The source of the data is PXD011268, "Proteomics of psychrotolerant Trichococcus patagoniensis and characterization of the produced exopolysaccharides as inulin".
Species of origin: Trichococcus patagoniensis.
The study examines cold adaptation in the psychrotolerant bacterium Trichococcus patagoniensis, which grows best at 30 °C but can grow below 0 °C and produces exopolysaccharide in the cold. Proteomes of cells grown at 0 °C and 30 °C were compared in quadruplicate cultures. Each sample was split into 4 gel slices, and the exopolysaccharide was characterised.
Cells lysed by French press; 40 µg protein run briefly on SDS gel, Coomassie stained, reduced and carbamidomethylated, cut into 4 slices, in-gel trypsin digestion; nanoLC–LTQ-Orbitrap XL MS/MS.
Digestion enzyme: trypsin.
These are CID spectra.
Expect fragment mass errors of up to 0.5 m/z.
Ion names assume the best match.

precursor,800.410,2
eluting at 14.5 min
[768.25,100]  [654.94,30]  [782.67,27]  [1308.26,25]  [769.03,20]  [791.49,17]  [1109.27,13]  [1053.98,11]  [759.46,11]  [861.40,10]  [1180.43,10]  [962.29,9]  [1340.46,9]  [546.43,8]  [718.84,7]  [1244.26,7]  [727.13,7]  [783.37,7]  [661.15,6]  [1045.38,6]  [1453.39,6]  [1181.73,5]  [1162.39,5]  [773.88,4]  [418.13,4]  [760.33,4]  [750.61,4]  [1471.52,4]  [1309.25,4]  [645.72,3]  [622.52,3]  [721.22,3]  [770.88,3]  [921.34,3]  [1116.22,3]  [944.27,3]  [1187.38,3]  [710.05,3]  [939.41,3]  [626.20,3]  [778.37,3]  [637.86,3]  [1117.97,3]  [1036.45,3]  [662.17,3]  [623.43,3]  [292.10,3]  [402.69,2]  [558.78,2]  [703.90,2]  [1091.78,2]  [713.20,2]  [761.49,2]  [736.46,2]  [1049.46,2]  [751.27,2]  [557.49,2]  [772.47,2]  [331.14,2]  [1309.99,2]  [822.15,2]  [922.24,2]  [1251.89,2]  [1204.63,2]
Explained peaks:
654.94 → y13++
1308.26 → y13+
791.49 → prec-H2O++
1109.27 → y10+
1053.98 → b10+
861.40 → y8+
1180.43 → y11+
962.29 → y9+
1340.46 → b13+
546.43 → y5+ or y10-H2O++
661.15 → y6+
1453.39 → b14+
1162.39 → y11-H2O+
418.13 → y4+
1309.25 → y13+ iso1
721.22 → b7-H2O+
921.34 → b9-H2O+
944.27 → y9-H2O+
637.86 → b6+
662.17 → y6+ iso1
292.10 → b2+
822.15 → b8-H2O+
Proposed peptide: YQGAAM[Oxidation]TTVDKSALK - very high, 99%
Modifications: oxidation on M6
Bond coverage: 10 of 14
Protein match: Formate/nitrite transporter FocA (FNT family) (C8U37_101174, A0A2T5IR80)
Residues: 5-19
Taxon: Trichococcus patagoniensis
Residues the ladder does not order: Y1-Q2, G3-A4, T8-V9, S12-A13